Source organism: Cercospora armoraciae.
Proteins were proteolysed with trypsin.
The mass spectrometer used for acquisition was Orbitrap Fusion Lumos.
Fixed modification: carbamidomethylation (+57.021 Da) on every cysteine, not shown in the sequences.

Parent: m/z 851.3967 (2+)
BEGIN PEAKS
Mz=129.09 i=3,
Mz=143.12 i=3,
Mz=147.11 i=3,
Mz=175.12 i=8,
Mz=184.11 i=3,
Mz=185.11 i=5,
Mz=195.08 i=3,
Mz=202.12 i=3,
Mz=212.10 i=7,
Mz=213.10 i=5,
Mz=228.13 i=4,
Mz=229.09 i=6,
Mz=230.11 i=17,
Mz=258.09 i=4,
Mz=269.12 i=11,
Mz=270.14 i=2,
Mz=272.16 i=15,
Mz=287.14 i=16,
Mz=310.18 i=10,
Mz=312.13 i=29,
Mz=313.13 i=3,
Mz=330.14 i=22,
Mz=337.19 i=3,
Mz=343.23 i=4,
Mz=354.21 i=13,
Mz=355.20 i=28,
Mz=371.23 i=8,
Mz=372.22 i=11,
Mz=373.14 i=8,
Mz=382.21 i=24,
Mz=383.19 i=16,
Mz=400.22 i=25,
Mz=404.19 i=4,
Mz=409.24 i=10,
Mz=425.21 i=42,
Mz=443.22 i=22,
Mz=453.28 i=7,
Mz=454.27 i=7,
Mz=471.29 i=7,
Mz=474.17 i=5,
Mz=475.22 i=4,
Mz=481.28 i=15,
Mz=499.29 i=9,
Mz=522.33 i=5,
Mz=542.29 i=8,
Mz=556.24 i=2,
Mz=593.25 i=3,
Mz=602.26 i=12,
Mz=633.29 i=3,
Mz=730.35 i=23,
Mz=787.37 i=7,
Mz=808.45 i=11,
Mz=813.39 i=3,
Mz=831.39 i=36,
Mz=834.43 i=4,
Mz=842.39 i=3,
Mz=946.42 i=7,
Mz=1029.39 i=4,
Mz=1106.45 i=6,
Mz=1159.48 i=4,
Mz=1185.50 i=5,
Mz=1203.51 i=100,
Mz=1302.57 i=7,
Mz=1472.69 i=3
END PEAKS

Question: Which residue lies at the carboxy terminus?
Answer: Arginine, i.e. R.

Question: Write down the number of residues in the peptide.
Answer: Peptide length = 17 residues.

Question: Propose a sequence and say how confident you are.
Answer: QTGLVPCDTPGTAGGDR [99%]

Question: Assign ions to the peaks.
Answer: y1 175.12, a2 202.12, b2-H2O 212.10, b2 230.11, internal-PC 258.09, b3-H2O 269.12, internal-TGL 272.16, b3 287.14, y3-NH3 330.14, internal-TGLV 371.23, a4 372.22, b4-H2O 382.21, b4-NH3 383.19, b4 400.22, y4 404.19, a5 471.29, internal-PCDT 474.17, b5-H2O 481.28, b5 499.29, y12-H2O++ 593.25, y12++ 602.26, y7 633.29, y8 730.35, y16++ 787.37, y9-H2O 813.39, y9 831.39, prec-H2O++ 842.39, y10 946.42, y11 1106.45, y12-H2O 1185.50, y12 1203.51, y13 1302.57, y15 1472.69

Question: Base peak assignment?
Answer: m/z 1203.51 is due to y12, that is, the last 12 residues (PCDTPGTAGGDR), charge 1+.